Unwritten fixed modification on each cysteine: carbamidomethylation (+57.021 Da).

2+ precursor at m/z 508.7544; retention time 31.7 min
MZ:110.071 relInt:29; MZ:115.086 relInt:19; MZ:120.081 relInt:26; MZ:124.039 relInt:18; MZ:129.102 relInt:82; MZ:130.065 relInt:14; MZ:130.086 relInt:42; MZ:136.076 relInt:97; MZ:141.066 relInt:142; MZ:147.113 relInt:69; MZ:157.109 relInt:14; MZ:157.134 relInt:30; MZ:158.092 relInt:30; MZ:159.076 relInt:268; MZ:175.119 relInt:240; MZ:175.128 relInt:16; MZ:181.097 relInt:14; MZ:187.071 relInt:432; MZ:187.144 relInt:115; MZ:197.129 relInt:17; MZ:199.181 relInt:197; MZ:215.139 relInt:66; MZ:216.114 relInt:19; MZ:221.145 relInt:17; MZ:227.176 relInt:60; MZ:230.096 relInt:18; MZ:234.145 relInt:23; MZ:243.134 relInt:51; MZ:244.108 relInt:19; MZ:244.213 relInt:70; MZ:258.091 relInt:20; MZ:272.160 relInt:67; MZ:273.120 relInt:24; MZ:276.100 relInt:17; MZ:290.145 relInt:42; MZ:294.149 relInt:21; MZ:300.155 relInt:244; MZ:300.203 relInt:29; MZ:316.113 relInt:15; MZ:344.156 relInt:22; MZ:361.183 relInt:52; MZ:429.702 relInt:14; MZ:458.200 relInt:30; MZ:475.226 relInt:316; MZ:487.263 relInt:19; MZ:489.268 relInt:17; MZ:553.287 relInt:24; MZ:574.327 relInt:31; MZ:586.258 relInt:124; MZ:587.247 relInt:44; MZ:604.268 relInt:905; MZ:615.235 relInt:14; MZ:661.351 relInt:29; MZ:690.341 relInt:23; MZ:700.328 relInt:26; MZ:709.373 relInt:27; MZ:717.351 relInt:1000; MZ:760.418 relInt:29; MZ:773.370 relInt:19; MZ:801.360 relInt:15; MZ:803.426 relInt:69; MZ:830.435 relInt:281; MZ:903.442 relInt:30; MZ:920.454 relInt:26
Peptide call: GEIIENADR
Estimated probability: 99%
Modifications: none
Mass error: +0.8 ppm
Bond coverage: 7 of 8
Peak labels: 157.109 is y1-18 | 158.092 is y1-17 | 159.076 is a2 | 175.119 is y1 | 187.071 is b2 | 199.181 is int. II-28 | 215.139 is int. EI-28 | 227.176 is int. II | 243.134 is int. EI | 272.160 is a3 | 273.120 is y2-17 | 290.145 is y2 | 300.155 is b3 | 344.156 is y3-17 | 361.183 is y3 | 458.200 is y4-17 | 475.226 is y4 | 586.258 is y5-18 | 587.247 is y5-17 | 604.268 is y5 | 700.328 is y6-17 | 717.351 is y6 | 830.435 is y7

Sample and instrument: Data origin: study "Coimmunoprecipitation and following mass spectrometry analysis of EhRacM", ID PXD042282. The biological source of the sample is Entamoeba histolytica HM-1:IMSS. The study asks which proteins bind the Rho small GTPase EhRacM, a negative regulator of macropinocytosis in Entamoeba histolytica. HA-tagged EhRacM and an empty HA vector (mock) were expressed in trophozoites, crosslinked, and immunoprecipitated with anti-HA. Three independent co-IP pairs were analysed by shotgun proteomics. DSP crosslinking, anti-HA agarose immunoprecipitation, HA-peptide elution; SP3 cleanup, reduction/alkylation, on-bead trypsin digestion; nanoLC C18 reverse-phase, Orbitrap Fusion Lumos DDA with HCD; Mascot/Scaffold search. Experimental condition: strain: HM-1:IMSS; material: trophozoites; genotype: empty vector (pEhEx-HA mock); treatment: DSP crosslinking; medium: BIS medium; extract: anti-HA co-immunoprecipitation eluate. Digestion of the proteins employed trypsin. Run on Orbitrap Fusion Lumos.